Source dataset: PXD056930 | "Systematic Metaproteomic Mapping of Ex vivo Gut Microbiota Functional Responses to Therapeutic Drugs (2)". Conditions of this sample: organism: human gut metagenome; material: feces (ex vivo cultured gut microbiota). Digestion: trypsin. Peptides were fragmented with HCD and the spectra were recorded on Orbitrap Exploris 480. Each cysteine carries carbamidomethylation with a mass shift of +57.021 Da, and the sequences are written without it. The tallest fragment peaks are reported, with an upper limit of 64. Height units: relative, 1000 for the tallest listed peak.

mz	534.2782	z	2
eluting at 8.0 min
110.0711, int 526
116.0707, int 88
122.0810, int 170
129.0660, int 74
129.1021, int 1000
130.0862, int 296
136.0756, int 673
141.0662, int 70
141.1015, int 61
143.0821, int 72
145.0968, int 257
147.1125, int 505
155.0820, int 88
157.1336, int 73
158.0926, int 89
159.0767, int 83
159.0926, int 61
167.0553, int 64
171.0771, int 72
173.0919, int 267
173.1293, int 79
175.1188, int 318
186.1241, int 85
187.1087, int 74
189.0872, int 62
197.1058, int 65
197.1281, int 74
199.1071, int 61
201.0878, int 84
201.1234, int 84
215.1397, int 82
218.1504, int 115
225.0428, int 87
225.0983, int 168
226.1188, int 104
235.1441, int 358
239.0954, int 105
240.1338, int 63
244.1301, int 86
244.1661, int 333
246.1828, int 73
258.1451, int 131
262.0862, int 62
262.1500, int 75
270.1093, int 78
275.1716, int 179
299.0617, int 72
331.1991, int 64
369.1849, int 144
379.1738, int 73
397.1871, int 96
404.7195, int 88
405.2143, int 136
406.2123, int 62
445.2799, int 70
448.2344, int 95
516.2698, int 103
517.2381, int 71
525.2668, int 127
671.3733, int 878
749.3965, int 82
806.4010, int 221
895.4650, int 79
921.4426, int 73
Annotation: 110.0711 = immonium H, 129.1021 = y1-H2O, 130.0862 = y1-NH3, 145.0968 = a2, 147.1125 = y1, 155.0820 = b2-H2O, 173.0919 = b2, 201.1234 = y2-NH3, 218.1504 = y2, 258.1451 = y3-NH3, 275.1716 = y3, 379.1738 = b4-H2O, 397.1871 = b4, 404.7195 = y8²⁺, 445.2799 = y5, 448.2344 = y9²⁺, 525.2668 = precursor-H2O²⁺, 671.3733 = y7, 895.4650 = y9, 921.4426 = b10
Match: TASHPEGLGAK, almost certain
Mods: none
Precursor mass error: +1.1 ppm
Intensity explained: 49%
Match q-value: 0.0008
Neutral mass: 1066.542 Da